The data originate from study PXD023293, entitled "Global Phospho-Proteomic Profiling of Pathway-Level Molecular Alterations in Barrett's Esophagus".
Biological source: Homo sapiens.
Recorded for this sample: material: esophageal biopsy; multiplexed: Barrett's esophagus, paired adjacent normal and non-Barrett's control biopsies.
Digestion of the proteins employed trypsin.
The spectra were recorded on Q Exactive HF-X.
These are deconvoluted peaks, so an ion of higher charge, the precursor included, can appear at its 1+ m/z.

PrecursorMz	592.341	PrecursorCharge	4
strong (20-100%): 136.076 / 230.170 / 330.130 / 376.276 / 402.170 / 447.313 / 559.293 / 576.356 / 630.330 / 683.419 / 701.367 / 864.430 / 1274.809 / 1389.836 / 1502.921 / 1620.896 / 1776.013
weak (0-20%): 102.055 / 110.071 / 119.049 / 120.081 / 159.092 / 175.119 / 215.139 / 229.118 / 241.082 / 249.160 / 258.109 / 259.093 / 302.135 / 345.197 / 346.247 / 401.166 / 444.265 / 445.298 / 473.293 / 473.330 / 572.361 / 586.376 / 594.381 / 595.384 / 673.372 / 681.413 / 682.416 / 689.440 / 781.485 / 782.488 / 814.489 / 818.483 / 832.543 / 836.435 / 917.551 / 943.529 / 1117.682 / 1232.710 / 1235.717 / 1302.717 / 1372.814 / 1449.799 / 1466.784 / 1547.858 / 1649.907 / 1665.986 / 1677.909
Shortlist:
  [+229.1629]-DVDAAYLNK[+229.1629]VELEAK[+229.1629] picked at isotope +1 (confidence 90%)
Modified residues: a TMT 6/10/11-plex tag on the N-terminus, a TMT 6/10/11-plex tag on K9 and a TMT 6/10/11-plex tag on K15; Chemical formula: C98[13C]12H180N21[15N]3O32; Calculated mass: 2364.3509 Da; Intensity explained: 51%; Measured neutral mass: 2365.335 Da (M+1 peak)
Fragment ions: {"imm(E)": 102.055, "imm(Y)": 136.076, "int(VE)": 229.118, "cleaved tag": 230.170, "int(DAA)": 258.109, "b1": 345.197, "y1": 376.276, "b2": 444.265, "y2": 447.313, "b3": 559.293, "y3": 576.356, "int(K[+229.1629]VE)": 586.376, "b4": 630.330, "a5": 673.372, "y4": 689.440, "b5": 701.367, "y5": 818.483, "a6": 836.435, "b6": 864.430, "y6": 917.551, "y7": 1274.809}